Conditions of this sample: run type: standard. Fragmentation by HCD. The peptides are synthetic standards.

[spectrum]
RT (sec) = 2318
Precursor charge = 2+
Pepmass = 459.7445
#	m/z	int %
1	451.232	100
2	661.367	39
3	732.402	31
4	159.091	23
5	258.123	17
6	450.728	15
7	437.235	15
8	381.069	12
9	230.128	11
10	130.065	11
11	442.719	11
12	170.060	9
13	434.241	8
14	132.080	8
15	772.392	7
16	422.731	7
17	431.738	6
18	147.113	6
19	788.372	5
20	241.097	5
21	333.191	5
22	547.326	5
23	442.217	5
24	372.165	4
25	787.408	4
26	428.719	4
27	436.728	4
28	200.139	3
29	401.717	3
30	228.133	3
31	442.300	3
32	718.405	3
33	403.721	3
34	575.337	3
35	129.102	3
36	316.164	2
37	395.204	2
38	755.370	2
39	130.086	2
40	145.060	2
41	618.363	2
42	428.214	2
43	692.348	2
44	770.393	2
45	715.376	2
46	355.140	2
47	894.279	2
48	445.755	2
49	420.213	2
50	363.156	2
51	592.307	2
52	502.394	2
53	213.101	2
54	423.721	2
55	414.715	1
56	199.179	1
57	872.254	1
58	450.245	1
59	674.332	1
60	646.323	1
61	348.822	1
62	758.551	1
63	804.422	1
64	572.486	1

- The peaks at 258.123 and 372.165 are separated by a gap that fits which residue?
  Difference 114.042, in line with asparagine (N) (residue mass 114.043).

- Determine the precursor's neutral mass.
  It comes to 917.474 Da, via (m/z − 1.00728) × 2.

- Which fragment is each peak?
  147.113 y1; 333.191 y2; 434.241 y3; 547.326 y4; 661.367 y5; 732.402 y6; 258.123 b2; 372.165 b3; 129.102 y1-H2O; 130.086 y1-NH3; 316.164 y2-NH3; 715.376 y6-NH3; 355.140 b3-NH3; 230.128 a2; 451.232 p-NH3++; 200.139 NI-CO internal; 228.133 NI internal; 159.091 imm W

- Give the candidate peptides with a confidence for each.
  WANITWK
Estimated probability: 99%

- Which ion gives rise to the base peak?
  Peak m/z 451.232 -> p-NH3++: the whole peptide after loss of ammonia.

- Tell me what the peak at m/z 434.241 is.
  Assignment for m/z 434.241: y3, i.e. the last 3 residues (TWK), charge 1+.

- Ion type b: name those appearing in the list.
  b2 and b3.